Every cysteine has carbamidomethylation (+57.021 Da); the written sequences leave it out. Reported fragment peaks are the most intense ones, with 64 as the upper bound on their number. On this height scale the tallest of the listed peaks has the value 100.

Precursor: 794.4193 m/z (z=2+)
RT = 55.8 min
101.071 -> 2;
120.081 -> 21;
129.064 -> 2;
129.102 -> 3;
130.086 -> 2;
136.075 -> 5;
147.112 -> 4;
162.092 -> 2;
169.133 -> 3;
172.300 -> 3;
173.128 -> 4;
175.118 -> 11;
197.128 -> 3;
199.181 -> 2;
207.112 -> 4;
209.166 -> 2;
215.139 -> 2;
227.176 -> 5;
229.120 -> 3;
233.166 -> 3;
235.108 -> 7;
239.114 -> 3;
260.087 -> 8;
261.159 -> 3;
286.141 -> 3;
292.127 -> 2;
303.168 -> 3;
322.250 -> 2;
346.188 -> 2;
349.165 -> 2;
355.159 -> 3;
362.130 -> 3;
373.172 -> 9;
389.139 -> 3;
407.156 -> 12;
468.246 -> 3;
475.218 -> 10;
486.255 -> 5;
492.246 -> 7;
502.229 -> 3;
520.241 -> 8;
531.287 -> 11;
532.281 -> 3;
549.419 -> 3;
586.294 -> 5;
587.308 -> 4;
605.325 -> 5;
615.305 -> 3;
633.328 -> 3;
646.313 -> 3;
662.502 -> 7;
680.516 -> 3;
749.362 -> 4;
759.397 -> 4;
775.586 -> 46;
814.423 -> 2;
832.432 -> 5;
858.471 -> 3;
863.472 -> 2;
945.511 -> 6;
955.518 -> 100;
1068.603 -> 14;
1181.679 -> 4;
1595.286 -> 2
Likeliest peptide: FSGDLLPVIDNLER, very likely
Mods: none; Molecular formula: C71H114N18O23; Calculated mass: 1586.8304 Da; Precursor mass error: -4.0 ppm; Share of listed intensity explained: 61%; Backbone bonds with an ion: 10 of 13; Order not fixed by the main ion series: F1-S2, N11-E13
Fragment ions: immonium F at 120.081; internal PV-CO at 169.133; y1 at 175.118; internal PV at 197.128; internal LL-CO at 199.181; a2 at 207.112; internal LL at 227.176; internal DL at 229.120; b2 at 235.108; internal SGD at 260.087; internal GDL at 286.141; b3 at 292.127; internal SGDL at 373.172; b4-H2O at 389.139; b4 at 407.156; a5 at 492.246; b5-H2O at 502.229; b5 at 520.241; y4 at 531.287; a6 at 605.325; b6-H2O at 615.305; b6 at 633.328; y5 at 646.313; y6 at 759.397; y7 at 858.471; y8 at 955.518; y9 at 1068.603; y10 at 1181.679

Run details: Digestion was done with trypsin. Spectra from Q Exactive HF-X.